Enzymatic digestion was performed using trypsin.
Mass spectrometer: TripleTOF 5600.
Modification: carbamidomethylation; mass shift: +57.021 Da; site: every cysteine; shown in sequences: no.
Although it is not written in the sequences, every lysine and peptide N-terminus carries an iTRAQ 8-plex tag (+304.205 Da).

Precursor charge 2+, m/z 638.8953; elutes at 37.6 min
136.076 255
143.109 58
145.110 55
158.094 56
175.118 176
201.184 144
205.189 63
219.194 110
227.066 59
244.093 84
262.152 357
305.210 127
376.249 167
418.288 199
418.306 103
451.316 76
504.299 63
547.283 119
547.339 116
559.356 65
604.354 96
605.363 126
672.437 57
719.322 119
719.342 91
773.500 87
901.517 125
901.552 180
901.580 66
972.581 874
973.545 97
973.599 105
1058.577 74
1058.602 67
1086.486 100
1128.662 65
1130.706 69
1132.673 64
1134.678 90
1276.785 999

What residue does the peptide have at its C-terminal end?
Arginine, i.e. R.

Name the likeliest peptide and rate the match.
- AQTLLASIR (confidence 99%)

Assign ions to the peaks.
- 175.118: y1+
- 559.356: y5+
- 672.437: y6+
- 773.500: y7+
- 901.552: y8+
- 376.249: b1+
- 504.299: b2+
- 605.363: b3+
- 158.094: y1-NH3+
- 972.581: b7-NH3+
- 1276.785: p+
- 305.210: tag ion

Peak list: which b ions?
b1, b2 and b3.